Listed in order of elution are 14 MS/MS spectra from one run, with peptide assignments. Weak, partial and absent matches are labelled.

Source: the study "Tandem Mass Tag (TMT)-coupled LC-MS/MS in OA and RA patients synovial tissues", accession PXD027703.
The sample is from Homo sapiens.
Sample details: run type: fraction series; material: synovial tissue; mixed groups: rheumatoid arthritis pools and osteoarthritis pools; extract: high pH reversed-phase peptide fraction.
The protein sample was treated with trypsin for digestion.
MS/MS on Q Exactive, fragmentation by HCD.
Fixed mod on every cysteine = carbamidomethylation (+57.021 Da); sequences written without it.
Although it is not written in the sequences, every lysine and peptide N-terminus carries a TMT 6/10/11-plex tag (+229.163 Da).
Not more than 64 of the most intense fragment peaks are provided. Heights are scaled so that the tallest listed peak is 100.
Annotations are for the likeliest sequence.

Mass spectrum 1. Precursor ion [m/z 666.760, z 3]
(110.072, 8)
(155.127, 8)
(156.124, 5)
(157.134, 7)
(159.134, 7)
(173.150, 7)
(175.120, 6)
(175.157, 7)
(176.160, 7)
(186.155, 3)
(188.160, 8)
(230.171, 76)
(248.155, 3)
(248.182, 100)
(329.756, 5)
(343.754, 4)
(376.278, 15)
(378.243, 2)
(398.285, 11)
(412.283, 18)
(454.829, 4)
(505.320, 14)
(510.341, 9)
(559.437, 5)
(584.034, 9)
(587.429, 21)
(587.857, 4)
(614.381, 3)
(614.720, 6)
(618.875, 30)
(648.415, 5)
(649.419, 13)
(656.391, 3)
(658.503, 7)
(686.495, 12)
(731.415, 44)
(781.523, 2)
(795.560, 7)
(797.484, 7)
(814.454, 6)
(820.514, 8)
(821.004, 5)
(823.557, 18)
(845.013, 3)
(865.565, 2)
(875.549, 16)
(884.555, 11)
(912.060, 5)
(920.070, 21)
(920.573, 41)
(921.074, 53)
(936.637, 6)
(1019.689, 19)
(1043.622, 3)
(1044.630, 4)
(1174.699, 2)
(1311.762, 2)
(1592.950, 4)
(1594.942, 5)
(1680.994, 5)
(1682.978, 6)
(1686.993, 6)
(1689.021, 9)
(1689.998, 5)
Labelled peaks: no assignments
Best candidate: no reliable match

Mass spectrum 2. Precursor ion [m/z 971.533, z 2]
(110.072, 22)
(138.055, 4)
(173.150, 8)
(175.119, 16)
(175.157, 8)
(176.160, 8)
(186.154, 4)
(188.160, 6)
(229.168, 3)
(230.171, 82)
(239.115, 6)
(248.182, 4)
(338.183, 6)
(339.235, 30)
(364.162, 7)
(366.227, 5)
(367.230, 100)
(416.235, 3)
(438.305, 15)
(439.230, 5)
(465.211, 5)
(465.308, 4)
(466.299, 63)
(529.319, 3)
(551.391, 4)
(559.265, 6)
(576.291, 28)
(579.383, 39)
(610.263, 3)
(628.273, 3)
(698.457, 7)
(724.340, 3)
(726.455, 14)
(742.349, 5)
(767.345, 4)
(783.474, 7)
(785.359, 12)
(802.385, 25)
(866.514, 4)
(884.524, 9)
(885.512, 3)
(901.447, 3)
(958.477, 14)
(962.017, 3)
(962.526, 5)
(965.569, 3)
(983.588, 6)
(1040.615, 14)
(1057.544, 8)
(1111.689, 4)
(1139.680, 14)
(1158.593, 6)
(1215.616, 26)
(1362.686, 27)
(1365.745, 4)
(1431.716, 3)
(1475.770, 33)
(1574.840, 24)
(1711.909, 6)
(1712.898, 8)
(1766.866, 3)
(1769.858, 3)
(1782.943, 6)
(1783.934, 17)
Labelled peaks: 175.119 [y_1]; 338.183 [y_2]; 439.230 [y_3]; 576.291 [y_4]; 802.385 [y_6]; 958.477 [y_8]; 1057.544 [y_9]; 1158.593 [y_10]; 1215.616 [y_11]; 1362.686 [y_12]; 1475.770 [y_13]; 1574.840 [y_14]; 367.230 [b_1]; 466.299 [b_2]; 579.383 [b_3]; 726.455 [b_4]; 783.474 [b_5]; 884.524 [b_6]; 983.588 [b_7]; 1040.615 [b_8]; 1139.680 [b_9]; 559.265 [y_4-NH3]; 785.359 [y_6-NH3]; 866.514 [b_6-H2O]; 339.235 [a_1]; 438.305 [a_2]; 551.391 [a_3]; 698.457 [a_4]; 1111.689 [a_9]; 962.526 [parent-NH3 2+]; 239.115 [internal HT]; 364.162 [internal PEH]; 465.211 [internal PEHT]; 628.273 [internal PEHTY]; 110.072 [immonium H]; 230.171 [intact tag]
Best candidate: HVLFGTVGVPEHTYR with an M+1 precursor
Reliability: firm
Also possible: nothing close

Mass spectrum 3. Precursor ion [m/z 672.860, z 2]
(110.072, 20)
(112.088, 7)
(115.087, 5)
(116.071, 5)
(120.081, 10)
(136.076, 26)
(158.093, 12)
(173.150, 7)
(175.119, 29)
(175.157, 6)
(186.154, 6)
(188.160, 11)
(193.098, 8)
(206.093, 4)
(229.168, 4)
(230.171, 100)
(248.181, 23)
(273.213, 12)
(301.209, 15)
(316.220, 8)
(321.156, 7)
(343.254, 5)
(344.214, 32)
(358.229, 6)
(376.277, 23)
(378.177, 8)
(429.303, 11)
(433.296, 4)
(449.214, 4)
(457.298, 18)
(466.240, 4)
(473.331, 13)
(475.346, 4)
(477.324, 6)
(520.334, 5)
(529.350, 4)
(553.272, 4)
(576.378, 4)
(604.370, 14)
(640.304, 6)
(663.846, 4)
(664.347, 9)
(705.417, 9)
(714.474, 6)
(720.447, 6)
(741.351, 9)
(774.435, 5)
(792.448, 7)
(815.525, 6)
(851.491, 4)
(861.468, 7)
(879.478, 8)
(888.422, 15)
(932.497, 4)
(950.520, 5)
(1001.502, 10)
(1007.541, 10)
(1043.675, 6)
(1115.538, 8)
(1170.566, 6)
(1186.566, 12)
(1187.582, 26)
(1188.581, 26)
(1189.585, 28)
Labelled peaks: 175.119 [y_1]; 466.240 [y_4]; 553.272 [y_5]; 640.304 [y_6]; 741.351 [y_7]; 888.422 [y_8]; 1001.502 [y_9]; 344.214 [b_1]; 457.298 [b_2]; 604.370 [b_3]; 705.417 [b_4]; 792.448 [b_5]; 879.478 [b_6]; 950.520 [b_7]; 1007.541 [b_8]; 158.093 [y_1-NH3]; 321.156 [y_2-NH3]; 378.177 [y_3-NH3]; 449.214 [y_4-NH3]; 774.435 [b_5-H2O]; 861.468 [b_6-H2O]; 932.497 [b_7-H2O]; 316.220 [a_1]; 429.303 [a_2]; 576.378 [a_3]; 663.846 [parent-H2O 2+]; 664.347 [parent-NH3 2+]; 112.088 [immonium R-NH3]; 120.081 [immonium F]; 136.076 [immonium Y]; 230.171 [intact tag]
Best candidate: NLFTSSAGYR
Reliability: firm
Also possible: nothing close

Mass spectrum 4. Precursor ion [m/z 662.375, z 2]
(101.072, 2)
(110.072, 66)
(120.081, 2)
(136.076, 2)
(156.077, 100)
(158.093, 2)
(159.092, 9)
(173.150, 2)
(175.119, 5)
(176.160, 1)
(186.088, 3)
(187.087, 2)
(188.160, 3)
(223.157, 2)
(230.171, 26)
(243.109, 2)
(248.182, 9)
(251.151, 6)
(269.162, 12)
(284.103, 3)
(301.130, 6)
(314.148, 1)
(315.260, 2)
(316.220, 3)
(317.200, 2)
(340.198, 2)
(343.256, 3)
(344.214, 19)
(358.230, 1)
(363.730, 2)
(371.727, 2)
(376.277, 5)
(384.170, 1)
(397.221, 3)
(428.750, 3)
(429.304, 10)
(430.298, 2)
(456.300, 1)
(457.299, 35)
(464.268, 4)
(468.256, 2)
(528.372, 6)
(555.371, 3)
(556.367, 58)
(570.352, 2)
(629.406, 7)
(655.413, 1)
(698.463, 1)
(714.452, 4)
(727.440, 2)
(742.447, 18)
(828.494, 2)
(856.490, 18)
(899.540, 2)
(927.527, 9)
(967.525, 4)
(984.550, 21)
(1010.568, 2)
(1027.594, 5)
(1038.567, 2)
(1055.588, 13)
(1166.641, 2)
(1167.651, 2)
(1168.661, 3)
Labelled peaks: 156.077 [y_1]; 269.162 [y_2]; 340.198 [y_3]; 397.221 [y_4]; 468.256 [y_5]; 344.214 [b_1]; 457.299 [b_2]; 556.367 [b_3]; 742.447 [b_4]; 856.490 [b_5]; 927.527 [b_6]; 984.550 [b_7]; 1055.588 [b_8]; 1168.661 [b_9]; 251.151 [y_2-H2O]; 967.525 [b_7-NH3]; 1038.567 [b_8-NH3]; 316.220 [a_1]; 429.304 [a_2]; 528.372 [a_3]; 714.452 [a_4]; 828.494 [a_5]; 1027.594 [a_8]; 158.093 [internal NA-CO]; 186.088 [internal NA]; 243.109 [internal NAG]; 301.130 [internal WN]; 314.148 [internal NAGA]; 110.072 [immonium H]; 159.092 [immonium W]; 230.171 [intact tag]
Best candidate: NLVWNAGALH
Reliability: firm
Also possible: nothing close

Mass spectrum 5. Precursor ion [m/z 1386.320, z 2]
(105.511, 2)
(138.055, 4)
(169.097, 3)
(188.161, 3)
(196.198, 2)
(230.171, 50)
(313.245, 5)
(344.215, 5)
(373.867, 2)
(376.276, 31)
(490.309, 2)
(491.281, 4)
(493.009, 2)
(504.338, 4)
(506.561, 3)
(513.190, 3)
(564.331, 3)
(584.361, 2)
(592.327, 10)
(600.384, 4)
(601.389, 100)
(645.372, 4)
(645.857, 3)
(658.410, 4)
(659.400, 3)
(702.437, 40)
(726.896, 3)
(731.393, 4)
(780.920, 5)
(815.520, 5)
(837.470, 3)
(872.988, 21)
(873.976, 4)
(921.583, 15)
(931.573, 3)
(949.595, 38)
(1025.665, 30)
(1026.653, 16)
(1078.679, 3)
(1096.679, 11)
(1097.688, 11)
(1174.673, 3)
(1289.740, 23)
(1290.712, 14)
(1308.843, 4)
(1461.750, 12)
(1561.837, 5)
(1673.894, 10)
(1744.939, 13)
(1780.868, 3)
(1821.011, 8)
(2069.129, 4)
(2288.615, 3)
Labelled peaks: 376.276 [y_1]; 504.338 [y_2]; 601.389 [y_3]; 702.437 [y_4]; 815.520 [y_5]; 1025.665 [y_7]; 1096.679 [y_8]; 1308.843 [y_10]; 1821.011 [y_15]; 344.215 [b_1]; 491.281 [b_2]; 592.327 [b_3]; 949.595 [b_4]; 1289.740 [b_7]; 1461.750 [b_9]; 731.393 [b_9 2+]; 780.920 [b_10 2+]; 1673.894 [b_11]; 837.470 [b_11 2+]; 1744.939 [b_12]; 872.988 [b_12 2+]; 584.361 [y_3-NH3]; 1078.679 [y_8-H2O]; 931.573 [b_4-H2O]; 564.331 [a_3]; 169.097 [internal AP]; 230.171 [intact tag]; 1097.688 [y_8 isotope]
Best candidate: NFTKPQDGDVIAPLITPQK with an M+2 precursor
Reliability: firm
Also possible: nothing close

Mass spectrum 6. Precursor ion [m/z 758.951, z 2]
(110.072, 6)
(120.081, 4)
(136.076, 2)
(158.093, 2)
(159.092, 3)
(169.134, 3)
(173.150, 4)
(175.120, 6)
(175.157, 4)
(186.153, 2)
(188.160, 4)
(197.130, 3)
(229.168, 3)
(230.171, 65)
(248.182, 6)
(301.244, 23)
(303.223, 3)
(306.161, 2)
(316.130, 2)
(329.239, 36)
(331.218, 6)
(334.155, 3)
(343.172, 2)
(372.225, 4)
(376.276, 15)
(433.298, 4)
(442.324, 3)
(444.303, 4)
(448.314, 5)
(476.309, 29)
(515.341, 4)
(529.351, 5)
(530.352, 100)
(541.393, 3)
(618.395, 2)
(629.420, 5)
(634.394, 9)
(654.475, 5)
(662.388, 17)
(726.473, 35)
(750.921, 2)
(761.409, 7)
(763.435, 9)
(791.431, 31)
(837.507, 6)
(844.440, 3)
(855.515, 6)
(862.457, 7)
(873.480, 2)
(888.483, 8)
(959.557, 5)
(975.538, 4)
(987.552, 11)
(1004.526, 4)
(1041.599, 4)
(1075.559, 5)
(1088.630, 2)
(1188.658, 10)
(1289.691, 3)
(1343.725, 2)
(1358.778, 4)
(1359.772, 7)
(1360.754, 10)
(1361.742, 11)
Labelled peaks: 376.276 [y_1]; 433.298 [y_2]; 530.352 [y_3]; 629.420 [y_4]; 726.473 [y_5]; 855.515 [y_6]; 1041.599 [y_7]; 1188.658 [y_8]; 329.239 [b_1]; 476.309 [b_2]; 662.388 [b_3]; 791.431 [b_4]; 888.483 [b_5]; 987.552 [b_6]; 837.507 [y_6-H2O]; 301.244 [a_1]; 448.314 [a_2]; 634.394 [a_3]; 763.435 [a_4]; 959.557 [a_6]; 169.134 [internal PV-CO]; 197.130 [internal PV]; 306.161 [internal FW-CO]; 316.130 [internal WE]; 334.155 [internal FW]; 120.081 [immonium F]; 159.092 [immonium W]; 230.171 [intact tag]
Best candidate: VFWEPVPGK
Reliability: firm
Also possible: nothing close

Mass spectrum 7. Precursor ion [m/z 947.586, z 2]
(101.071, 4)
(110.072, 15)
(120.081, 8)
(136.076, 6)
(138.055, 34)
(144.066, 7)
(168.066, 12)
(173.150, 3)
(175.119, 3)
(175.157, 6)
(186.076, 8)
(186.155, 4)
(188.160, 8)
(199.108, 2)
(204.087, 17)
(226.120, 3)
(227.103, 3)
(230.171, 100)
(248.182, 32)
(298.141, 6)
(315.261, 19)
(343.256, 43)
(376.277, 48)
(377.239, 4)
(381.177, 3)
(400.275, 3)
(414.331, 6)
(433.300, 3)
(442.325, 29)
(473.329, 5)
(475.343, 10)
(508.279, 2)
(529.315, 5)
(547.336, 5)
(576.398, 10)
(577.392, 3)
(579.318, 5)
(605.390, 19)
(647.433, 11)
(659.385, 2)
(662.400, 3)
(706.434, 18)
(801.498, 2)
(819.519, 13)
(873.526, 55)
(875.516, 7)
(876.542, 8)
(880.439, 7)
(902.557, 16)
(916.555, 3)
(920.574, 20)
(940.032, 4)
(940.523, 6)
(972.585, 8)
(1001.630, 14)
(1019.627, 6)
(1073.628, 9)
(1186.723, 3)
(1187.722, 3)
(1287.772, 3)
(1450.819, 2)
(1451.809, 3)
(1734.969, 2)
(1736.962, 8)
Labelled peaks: 376.277 [y_1]; 475.343 [y_2]; 576.398 [y_3]; 647.433 [y_4]; 873.526 [y_6]; 972.585 [y_7]; 1073.628 [y_8]; 1186.723 [y_9]; 1287.772 [y_10]; 1450.819 [y_11]; 343.256 [b_1]; 442.325 [b_2]; 605.390 [b_3]; 706.434 [b_4]; 819.519 [b_5]; 920.574 [b_6]; 1019.627 [b_7]; 801.498 [b_5-H2O]; 902.557 [b_6-H2O]; 1001.630 [b_7-H2O]; 315.261 [a_1]; 414.331 [a_2]; 577.392 [a_3]; 199.108 [internal PE-CO]; 227.103 [internal PE]; 298.141 [internal PEA]; 136.076 [immonium Y]; 230.171 [intact tag]; 1187.722 [y_9 isotope]
Best candidate: LVYTLTVPEATVK with an M+2 precursor
Reliability: firm
Also possible: nothing close

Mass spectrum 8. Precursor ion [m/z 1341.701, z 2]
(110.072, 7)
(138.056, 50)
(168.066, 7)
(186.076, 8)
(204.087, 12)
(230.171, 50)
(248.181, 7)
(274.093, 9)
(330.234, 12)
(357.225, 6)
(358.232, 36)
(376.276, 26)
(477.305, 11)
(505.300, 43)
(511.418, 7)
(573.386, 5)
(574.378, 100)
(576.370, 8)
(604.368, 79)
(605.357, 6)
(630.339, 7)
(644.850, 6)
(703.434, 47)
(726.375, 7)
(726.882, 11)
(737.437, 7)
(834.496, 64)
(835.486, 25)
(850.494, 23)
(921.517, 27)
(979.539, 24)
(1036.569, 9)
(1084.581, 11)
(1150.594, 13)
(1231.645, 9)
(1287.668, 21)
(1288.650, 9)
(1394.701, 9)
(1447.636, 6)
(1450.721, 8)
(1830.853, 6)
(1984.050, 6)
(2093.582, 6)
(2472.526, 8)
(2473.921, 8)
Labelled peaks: 376.276 [y_1]; 574.378 [y_3]; 737.437 [y_4]; 834.496 [y_5]; 921.517 [y_6]; 1084.581 [y_7]; 1231.645 [y_8]; 1394.701 [y_9]; 358.232 [b_1]; 505.300 [b_2]; 604.368 [b_3]; 703.434 [b_4]; 850.494 [b_5]; 979.539 [b_6]; 1036.569 [b_7]; 1150.594 [b_8]; 1287.668 [b_9]; 1450.721 [b_10]; 1830.853 [b_13-NH3]; 330.234 [a_1]; 477.305 [a_2]; 576.370 [a_3]; 110.072 [immonium H]; 230.171 [intact tag]
Best candidate: QFVVFEGNHYFYSPYPTK with an M+1 precursor
Reliability: firm
Also possible: nothing close

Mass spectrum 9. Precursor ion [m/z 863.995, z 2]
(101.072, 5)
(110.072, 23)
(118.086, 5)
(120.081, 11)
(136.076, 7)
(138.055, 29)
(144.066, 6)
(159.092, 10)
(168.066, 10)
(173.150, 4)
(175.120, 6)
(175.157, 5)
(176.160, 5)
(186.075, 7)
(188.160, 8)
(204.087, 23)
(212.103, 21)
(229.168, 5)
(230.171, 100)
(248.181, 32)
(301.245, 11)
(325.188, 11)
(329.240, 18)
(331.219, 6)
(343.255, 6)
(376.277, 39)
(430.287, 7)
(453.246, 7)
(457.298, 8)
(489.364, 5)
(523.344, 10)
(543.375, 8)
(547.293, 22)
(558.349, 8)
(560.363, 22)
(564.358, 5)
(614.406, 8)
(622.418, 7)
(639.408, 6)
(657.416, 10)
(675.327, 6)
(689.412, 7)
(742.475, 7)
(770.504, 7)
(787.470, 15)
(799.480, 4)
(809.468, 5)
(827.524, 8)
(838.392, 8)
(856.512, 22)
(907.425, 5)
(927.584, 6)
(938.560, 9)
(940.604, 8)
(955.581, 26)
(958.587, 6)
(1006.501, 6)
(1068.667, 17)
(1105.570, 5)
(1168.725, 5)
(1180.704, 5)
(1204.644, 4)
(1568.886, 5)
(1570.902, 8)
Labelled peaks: 376.277 [y_1]; 523.344 [y_2]; 622.418 [y_3]; 1180.704 [y_8]; 331.219 [b_1]; 547.293 [b_3]; 907.425 [b_6]; 1006.501 [b_7]; 1105.570 [b_8]; 1204.644 [b_9]; 120.081 [immonium F]; 159.092 [immonium W]; 230.171 [intact tag]
Best candidate: TTN[Deamidated]SSWVVVFK
Reliability: firm
Also possible: nothing close

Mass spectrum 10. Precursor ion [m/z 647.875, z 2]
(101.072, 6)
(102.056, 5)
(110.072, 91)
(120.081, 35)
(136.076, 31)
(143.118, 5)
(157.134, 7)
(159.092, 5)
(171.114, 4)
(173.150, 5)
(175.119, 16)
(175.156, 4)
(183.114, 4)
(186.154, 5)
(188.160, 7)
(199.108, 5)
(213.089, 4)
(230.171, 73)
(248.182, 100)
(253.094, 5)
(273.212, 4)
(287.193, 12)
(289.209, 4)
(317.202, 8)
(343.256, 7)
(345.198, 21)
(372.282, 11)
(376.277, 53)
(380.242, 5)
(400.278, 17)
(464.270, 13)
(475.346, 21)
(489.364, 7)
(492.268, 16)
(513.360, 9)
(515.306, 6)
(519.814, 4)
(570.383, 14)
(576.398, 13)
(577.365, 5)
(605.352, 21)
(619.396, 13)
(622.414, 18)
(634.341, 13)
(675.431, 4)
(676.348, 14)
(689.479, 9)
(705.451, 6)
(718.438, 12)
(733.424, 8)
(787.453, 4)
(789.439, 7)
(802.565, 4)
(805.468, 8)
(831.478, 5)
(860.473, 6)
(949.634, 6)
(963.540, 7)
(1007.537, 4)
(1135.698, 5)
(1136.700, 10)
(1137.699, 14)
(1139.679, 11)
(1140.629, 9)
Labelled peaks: 175.119 [y_1]; 619.396 [y_5]; 831.478 [y_7]; 317.202 [b_1]; 464.270 [b_2]; 676.348 [b_4]; 789.439 [b_5]; 860.473 [b_6]; 1007.537 [b_7]; 289.209 [a_1]; 120.081 [immonium F]; 230.171 [intact tag]
Best candidate: SFPN[Deamidated]LAFIR
Reliability: good
Also possible: nothing close

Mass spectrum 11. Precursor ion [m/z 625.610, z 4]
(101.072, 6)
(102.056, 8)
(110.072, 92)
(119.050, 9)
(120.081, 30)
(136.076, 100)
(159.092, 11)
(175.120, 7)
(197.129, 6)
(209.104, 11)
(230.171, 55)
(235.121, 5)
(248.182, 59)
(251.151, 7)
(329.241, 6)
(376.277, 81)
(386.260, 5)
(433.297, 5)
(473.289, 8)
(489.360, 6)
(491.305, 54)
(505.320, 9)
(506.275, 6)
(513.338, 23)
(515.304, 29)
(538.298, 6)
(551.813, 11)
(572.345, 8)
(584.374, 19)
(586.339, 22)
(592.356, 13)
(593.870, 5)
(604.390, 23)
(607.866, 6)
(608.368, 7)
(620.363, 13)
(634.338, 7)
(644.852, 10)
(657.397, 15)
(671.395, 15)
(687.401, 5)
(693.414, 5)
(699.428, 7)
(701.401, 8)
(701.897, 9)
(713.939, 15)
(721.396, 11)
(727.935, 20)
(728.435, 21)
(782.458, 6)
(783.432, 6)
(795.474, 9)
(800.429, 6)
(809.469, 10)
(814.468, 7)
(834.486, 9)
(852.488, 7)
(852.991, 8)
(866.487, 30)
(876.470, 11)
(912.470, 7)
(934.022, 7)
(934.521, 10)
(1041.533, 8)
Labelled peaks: 376.277 [y_1]; 491.305 [y_2]; 604.390 [y_3]; 634.338 [b_3]; 876.470 [b_5]; 671.395 [b_9 2+]; 727.935 [b_10 2+]; 809.469 [b_11 2+]; 866.487 [b_12 2+]; 473.289 [y_2-H2O]; 101.072 [immonium Q]; 102.056 [immonium E]; 120.081 [immonium F]; 136.076 [immonium Y]; 230.171 [intact tag]; 728.435 [b_10 2+ isotope]
Best candidate: FEQLELRPVLYNYLDK with an M+1 precursor
Reliability: firm
Also possible: nothing close

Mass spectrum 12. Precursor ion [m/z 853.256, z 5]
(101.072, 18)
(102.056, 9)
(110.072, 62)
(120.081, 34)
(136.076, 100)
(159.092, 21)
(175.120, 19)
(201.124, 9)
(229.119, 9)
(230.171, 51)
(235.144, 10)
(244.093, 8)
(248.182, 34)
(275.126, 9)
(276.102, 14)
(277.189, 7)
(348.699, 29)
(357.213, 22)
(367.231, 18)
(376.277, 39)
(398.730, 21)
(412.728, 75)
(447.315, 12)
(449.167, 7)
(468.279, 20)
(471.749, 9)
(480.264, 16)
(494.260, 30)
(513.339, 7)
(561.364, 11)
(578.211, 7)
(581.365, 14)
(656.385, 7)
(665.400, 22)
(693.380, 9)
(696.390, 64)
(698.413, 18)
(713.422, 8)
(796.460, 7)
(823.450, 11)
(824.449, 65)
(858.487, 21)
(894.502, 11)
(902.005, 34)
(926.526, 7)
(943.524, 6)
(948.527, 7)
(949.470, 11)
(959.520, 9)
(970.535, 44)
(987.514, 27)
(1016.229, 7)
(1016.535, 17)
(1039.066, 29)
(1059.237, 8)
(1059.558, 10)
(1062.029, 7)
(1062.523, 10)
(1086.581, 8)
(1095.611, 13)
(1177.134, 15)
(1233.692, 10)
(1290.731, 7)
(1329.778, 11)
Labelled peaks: 175.120 [y_1]; 858.487 [y_7]; 1329.778 [y_9]; 665.400 [y_9 2+]; 902.005 [y_14 2+]; 970.535 [y_15 2+]; 1039.066 [y_16 2+]; 1095.611 [y_17 2+]; 1177.134 [y_18 2+]; 1233.692 [y_19 2+]; 948.527 [y_22 3+]; 367.231 [b_1]; 468.279 [b_2]; 581.365 [b_3]; 696.390 [b_4]; 348.699 [b_4 2+]; 824.449 [b_5]; 412.728 [b_5 2+]; 987.514 [b_6]; 494.260 [b_6 2+]; 1086.581 [b_7]; 656.385 [y_5-H2O]; 796.460 [a_5]; 959.520 [a_6]; 201.124 [internal SL]; 229.119 [internal LD]; 244.093 [internal DQ]; 275.126 [internal HH]; 101.072 [immonium Q]; 102.056 [immonium E]; 110.072 [immonium H]; 136.076 [immonium Y]; 159.092 [immonium W]; 230.171 [intact tag]
Best candidate: HTLDQYVESDYTLLYLHHGLTSDNKPSLSWLR with an M+2 precursor
Reliability: firm
Also possible: nothing close

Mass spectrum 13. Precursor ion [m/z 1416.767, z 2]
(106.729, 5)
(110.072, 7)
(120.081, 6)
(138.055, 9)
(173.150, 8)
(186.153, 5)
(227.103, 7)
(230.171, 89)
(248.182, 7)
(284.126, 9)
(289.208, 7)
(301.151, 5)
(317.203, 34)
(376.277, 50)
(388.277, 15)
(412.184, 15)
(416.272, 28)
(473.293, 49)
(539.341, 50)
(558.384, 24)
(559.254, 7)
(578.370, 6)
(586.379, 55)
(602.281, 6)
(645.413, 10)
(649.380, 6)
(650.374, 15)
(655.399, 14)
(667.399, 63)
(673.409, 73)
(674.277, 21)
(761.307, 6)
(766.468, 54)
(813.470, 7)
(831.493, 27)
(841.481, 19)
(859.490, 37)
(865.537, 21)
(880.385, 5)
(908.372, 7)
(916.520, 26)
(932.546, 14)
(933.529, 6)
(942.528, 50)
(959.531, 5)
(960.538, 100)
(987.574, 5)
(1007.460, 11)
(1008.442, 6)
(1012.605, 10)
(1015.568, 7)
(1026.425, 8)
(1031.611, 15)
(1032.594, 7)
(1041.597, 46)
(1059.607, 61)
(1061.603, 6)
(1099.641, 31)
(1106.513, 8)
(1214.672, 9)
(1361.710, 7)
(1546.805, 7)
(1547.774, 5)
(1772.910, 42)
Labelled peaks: 376.277 [y_1]; 539.341 [y_2]; 667.399 [y_3]; 766.468 [y_4]; 865.537 [y_5]; 1012.605 [y_6]; 1099.641 [y_7]; 1214.672 [y_8]; 317.203 [b_1]; 416.272 [b_2]; 473.293 [b_3]; 586.379 [b_4]; 673.409 [b_5]; 859.490 [b_6]; 960.538 [b_7]; 1059.607 [b_8]; 650.374 [y_3-NH3]; 655.399 [b_5-H2O]; 841.481 [b_6-H2O]; 942.528 [b_7-H2O]; 1041.597 [b_8-H2O]; 289.208 [a_1]; 388.277 [a_2]; 558.384 [a_4]; 645.413 [a_5]; 831.493 [a_6]; 932.546 [a_7]; 1031.611 [a_8]; 227.103 [internal PE]; 284.126 [internal PEG]; 120.081 [immonium F]; 230.171 [intact tag]
Best candidate: SVGLSWTVPEGEFDSFVVQYK
Reliability: good
Also possible: nothing close

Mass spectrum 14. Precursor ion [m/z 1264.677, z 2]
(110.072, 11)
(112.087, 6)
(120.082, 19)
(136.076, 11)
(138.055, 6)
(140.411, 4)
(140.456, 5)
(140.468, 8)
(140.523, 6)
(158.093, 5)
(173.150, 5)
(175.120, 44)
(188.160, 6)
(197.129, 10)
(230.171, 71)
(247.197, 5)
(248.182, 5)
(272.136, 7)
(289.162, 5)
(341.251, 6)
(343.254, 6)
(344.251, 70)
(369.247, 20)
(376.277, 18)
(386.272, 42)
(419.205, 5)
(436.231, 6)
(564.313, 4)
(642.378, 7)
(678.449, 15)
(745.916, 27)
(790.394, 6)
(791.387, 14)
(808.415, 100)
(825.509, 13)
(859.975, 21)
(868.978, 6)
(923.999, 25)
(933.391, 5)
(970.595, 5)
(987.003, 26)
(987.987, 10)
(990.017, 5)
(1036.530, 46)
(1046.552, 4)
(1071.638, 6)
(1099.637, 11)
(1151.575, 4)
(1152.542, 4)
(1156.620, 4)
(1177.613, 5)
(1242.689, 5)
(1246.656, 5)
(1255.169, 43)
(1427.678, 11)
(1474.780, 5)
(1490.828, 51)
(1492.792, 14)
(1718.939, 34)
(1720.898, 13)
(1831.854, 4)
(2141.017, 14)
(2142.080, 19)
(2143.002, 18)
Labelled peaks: 175.120 [y_1]; 289.162 [y_2]; 436.231 [y_3]; 808.415 [y_6]; 1036.530 [y_8]; 1427.678 [y_11]; 1831.854 [y_14]; 386.272 [b_1]; 970.595 [b_6]; 1099.637 [b_7]; 1490.828 [b_10]; 745.916 [b_10 2+]; 1718.939 [b_12]; 859.975 [b_12 2+]; 923.999 [b_13 2+]; 158.093 [y_1-NH3]; 272.136 [y_2-NH3]; 419.205 [y_3-NH3]; 791.387 [y_6-NH3]; 678.449 [b_4-NH3]; 825.509 [b_5-NH3]; 1255.169 [parent-NH3 2+]; 197.129 [internal PV]; 112.087 [immonium R-NH3]; 120.082 [immonium F]; 136.076 [immonium Y]; 230.171 [intact tag]
Best candidate: RPVLFQEYLDIDQMIFNR with an M+2 precursor
Reliability: firm
Also possible: nothing close